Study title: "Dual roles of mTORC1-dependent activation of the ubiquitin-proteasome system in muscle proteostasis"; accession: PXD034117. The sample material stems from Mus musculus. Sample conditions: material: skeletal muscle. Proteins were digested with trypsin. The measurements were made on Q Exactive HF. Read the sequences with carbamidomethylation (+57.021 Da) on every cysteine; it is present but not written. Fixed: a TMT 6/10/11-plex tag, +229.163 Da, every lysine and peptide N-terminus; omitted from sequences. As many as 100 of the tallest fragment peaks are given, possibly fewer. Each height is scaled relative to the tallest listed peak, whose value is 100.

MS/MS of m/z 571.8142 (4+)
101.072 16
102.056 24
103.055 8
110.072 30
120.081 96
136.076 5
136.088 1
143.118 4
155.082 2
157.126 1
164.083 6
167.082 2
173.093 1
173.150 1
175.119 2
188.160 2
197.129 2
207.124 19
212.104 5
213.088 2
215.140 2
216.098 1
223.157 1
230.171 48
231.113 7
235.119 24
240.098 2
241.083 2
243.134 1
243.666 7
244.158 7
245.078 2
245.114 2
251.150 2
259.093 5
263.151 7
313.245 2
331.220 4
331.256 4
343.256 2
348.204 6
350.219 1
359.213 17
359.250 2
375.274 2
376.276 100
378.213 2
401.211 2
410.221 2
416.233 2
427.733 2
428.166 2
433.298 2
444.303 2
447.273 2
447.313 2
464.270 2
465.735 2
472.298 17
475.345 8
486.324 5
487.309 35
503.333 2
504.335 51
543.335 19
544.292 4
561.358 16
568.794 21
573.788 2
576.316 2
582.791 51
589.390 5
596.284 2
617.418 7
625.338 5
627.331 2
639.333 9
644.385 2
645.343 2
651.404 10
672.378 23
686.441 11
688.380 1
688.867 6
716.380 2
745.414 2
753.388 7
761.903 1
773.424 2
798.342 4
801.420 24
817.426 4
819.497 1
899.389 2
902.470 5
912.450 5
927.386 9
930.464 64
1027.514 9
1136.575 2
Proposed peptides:
1. ELAEEEPHLVEQFQK, 0.99
Modified residues: only the fixed ones; Precursor mass error: +5.4 ppm; Explained intensity: 78%; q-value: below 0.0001; Protein match: Peroxisomal biogenesis factor 19 (Pex19, Q8VCI5); Species: Mus musculus; Residues whose order the peaks leave open: none
Matched peaks: 376.276 y1, 504.335 y2, 651.404 y3, 359.213 b1, 472.298 b2, 543.335 b3, 672.378 b4, 801.420 b5, 930.464 b6, 1027.514 b7, 582.791 b8^2, 639.333 b9^2, 688.867 b10^2, 753.388 b11^2, 817.426 b12^2, 359.250 y1-NH3, 486.324 y2-H2O, 487.309 y2-NH3, 244.158 y2-NH3^2, 912.450 b6-H2O, 573.788 b8-H2O^2, 331.220 a1, 444.303 a2, 644.385 a4, 773.424 a5, 902.470 a6, 207.124 int(PH-CO), 223.157 int(HL-CO), 235.119 int(PH), 241.083 int(EE-H2O), 251.150 int(HL), 259.093 int(EE), 348.204 int(PHL), 350.219 int(HLV), 447.273 int(PHLV), 576.316 int(PHLVE), 101.072 immonium Q, 102.056 immonium E, 110.072 immonium H, 120.081 immonium F, 230.171 whole tag